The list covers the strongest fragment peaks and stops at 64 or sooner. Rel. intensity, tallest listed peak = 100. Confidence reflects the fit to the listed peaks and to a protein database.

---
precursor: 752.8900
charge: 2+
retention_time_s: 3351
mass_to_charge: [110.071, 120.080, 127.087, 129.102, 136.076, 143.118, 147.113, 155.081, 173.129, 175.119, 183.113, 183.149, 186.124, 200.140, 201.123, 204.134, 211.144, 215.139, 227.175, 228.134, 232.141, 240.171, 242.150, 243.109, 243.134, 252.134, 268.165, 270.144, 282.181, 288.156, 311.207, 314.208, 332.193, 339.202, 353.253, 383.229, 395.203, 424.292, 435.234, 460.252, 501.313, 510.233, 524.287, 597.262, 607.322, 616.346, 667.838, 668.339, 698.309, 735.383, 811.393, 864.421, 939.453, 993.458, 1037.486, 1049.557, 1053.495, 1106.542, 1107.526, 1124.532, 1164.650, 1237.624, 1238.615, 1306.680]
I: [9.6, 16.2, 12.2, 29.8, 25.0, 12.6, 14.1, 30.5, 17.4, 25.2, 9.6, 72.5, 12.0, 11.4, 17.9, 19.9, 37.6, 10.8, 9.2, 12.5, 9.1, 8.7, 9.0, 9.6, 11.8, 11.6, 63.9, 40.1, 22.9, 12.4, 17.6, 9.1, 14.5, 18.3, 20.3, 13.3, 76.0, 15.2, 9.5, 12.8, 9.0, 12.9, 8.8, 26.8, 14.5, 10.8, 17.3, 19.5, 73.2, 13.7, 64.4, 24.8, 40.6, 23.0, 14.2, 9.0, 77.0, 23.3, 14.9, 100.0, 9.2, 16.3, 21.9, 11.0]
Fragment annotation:
  127.087 internal GP-CO
  136.076 immonium Y
  143.118 a2
  155.081 internal GP
  175.119 y1
  183.149 internal PL-CO
  211.144 internal PL
  215.139 internal LT
  232.141 y2
  240.171 a3
  242.150 internal QL
  243.109 internal NQ
  268.165 b3
  282.181 internal PLA
  339.202 internal GPLA
  395.203 y3
  510.233 y4
  597.262 y5
  667.838 y12²⁺
  668.339 y12²⁺ iso1
  698.309 y6
  811.393 y7
  939.453 y8
  1053.495 y9
  1124.532 y10
  1237.624 y11
First choice: LGPLANQLTSDYGR
P(correct): 0.99
Lower-ranked matches: none in contention
Modified residues: none; Molecular formula: C65H105N19O22; Calculated mass: 1503.7682 Da; Mass error: -1.8 ppm; Cleavages seen: 12 of 13; Protein match: Talin-1 (TLN1, Q9Y490); Organism: Homo sapiens; Precursor neutral mass: 1503.765 Da; Order not shown by the fragments: L1-G2

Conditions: The sample originates from Homo sapiens. The sample: clinical group: histologically normal; time: adult; material: platelets; extract: SDS-PAGE gel protein fractionation; method: gel fractionation, LTQ Orbitrap Elite; fraction: 17. Fragmentation used: HCD.